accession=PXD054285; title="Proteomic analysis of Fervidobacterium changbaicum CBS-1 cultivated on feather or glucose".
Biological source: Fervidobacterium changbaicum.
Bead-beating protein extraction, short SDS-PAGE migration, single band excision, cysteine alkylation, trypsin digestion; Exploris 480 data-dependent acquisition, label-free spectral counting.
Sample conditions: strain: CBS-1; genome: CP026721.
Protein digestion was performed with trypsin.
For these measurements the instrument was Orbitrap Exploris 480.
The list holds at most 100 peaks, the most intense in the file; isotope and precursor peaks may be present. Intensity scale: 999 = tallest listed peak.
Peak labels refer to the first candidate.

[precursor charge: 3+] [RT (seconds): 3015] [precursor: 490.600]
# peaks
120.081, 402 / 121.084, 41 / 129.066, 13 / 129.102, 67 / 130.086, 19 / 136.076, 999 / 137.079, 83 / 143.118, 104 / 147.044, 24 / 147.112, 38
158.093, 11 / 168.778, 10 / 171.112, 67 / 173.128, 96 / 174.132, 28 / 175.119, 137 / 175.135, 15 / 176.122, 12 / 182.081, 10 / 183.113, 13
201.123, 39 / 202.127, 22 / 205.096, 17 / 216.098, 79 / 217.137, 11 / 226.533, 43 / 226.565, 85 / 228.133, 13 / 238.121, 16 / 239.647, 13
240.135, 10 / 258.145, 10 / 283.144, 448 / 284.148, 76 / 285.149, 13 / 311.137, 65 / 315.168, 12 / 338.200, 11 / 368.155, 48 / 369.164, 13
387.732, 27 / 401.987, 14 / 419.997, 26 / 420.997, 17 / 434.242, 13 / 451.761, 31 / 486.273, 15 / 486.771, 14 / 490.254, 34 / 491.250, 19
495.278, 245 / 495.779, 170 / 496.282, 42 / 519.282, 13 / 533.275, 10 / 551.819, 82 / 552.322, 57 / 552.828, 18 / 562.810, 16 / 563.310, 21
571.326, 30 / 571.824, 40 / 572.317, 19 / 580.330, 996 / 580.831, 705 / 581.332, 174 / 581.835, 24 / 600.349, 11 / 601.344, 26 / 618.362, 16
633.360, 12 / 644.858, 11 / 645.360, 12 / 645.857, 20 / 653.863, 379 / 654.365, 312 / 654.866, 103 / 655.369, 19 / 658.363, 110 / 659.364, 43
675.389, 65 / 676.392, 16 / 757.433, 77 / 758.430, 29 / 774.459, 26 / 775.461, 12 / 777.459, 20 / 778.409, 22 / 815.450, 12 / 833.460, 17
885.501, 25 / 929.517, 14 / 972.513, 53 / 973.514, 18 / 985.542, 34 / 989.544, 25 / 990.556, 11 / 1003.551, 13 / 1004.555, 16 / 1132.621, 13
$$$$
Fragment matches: 175.119 [y_1], 618.362 [y_5], 675.389 [y_6], 338.200 [y_6++], 774.459 [y_7], 387.732 [y_7++], 451.761 [y_8++], 989.544 [y_9], 495.278 [y_9++], 551.819 [y_10++], 580.330 [y_11++], 653.863 [y_12++], 311.137 [b_2], 368.155 [b_3], 158.093 [y_1-NH3], 601.344 [y_5-NH3], 658.363 [y_6-NH3], 757.433 [y_7-NH3], 972.513 [y_9-NH3], 486.273 [y_9-H2O++], 571.326 [y_11-H2O++], 644.858 [y_12-H2O++], 283.144 [a_2], 143.118 [int(GI-CO)], 171.112 [int(GI)], 173.128 [int(IS-CO)], 183.113 [int(IS-H2O)], 201.123 [int(IS)], 205.096 [int(FG)], 216.098 [int(SQ)], 228.133 [int(QV)], 240.135 [int(GIS-H2O)], 258.145 [int(GIS)], 315.168 [int(SQV)], 120.081 [immonium F], 136.076 [immonium Y], 121.084 [immonium F iso1], 137.079 [immonium Y iso1], 174.132 [int(IS-CO) iso1], 176.122 [y_1 iso1], 284.148 [a_2 iso1], 285.149 [a_2 iso2], 486.771 [y_9-H2O++ iso1], 495.779 [y_9++ iso1], 496.282 [y_9++ iso2], 552.322 [y_10++ iso1], 552.828 [y_10++ iso2], 571.824 [y_11-H2O++ iso1], 580.831 [y_11++ iso1], 581.332 [y_11++ iso2], 581.835 [y_11++ iso3], 645.360 [y_12-H2O++ iso1], 654.365 [y_12++ iso1], 654.866 [y_12++ iso2], 655.369 [y_12++ iso3], 659.364 [y_6-NH3 iso1], 676.392 [y_6 iso1], 758.430 [y_7-NH3 iso1], 775.461 [y_7 iso1], 973.514 [y_9-NH3 iso1], 990.556 [y_9 iso1]
Ranking:
#1 YFGISQVGSTVRR - 99%
Modifications: none
Chemical formula: C65H104N20O19
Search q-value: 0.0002
Protein's organism: Fervidobacterium changbaicum
Precursor neutral mass: 1468.778 Da
Residues whose order the peaks leave open: S9-R12